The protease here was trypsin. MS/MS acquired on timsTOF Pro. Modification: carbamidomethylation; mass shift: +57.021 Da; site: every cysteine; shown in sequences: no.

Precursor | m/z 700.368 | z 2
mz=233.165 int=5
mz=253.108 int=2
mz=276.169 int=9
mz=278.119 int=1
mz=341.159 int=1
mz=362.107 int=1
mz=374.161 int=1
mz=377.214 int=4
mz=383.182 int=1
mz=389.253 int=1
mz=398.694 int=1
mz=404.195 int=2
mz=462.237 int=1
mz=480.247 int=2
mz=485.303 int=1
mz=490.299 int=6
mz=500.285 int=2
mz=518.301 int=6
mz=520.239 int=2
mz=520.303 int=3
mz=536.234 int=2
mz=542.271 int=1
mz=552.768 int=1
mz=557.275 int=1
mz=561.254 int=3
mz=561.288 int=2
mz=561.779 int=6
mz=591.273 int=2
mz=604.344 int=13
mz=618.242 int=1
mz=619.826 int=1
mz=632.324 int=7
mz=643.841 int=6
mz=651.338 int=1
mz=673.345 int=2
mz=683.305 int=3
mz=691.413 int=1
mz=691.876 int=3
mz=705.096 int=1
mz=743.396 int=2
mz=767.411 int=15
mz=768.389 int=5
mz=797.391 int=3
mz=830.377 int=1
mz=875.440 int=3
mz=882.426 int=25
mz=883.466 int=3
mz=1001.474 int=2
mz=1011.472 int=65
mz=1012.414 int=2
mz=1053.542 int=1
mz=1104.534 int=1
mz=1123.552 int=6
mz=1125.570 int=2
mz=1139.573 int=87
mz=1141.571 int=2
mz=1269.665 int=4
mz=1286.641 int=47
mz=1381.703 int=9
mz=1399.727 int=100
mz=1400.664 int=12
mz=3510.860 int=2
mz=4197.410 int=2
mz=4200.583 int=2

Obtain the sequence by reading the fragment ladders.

The precursor sits at m/z 700.368 with charge 2+, so the neutral mass is 1398.721 Da.

y series, C-terminal end first, starting from the mass of water plus a proton (19.018):
y2 276.169: +257.151 = maybe E + K, or R + T; order not shown
y3 377.214: +101.045 = T
y4 490.299: +113.085 = L/I
y5 604.344: +114.045 = N
y6 767.411: +163.067 = Y
y7 882.426: +115.015 = D
y8 1011.472: +129.046 = E
y9 1139.573: +128.101 = K
y10 1286.641: +147.068 = F
Delta mass, final y ion to intact peptide (MH+): 113.09 = L/I

b ions: N-terminus first, starting mass one proton (1.007):
b(n) 389.253: +388.246 = an unresolved gap
b(n) 518.301: +129.048 = E

The steps fix LFKEDYNLT[257.151], where a mass stands for residues that they leave open. L is written for L/I.

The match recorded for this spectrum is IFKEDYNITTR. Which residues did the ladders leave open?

257.151 Da is TR, whose residues add up to 257.149.
Calculated mass 1398.714 Da; observed 1398.721 Da.

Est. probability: 0.99
Ions assigned: [(233.165, "a2"), (276.169, "y2"), (377.214, "y3"), (389.253, "b3"), (398.694, "b6²⁺"), (490.299, "y4"), (500.285, "b4-H2O"), (518.301, "b4"), (520.239, "int(FKED)"), (536.234, "int(KEDY)"), (561.288, "y9-H2O²⁺"), (561.779, "y9-NH3²⁺"), (604.344, "y5"), (767.411, "y6"), (882.426, "y7"), (1011.472, "y8"), (1139.573, "y9"), (1286.641, "y10"), (1399.727, "precursor")]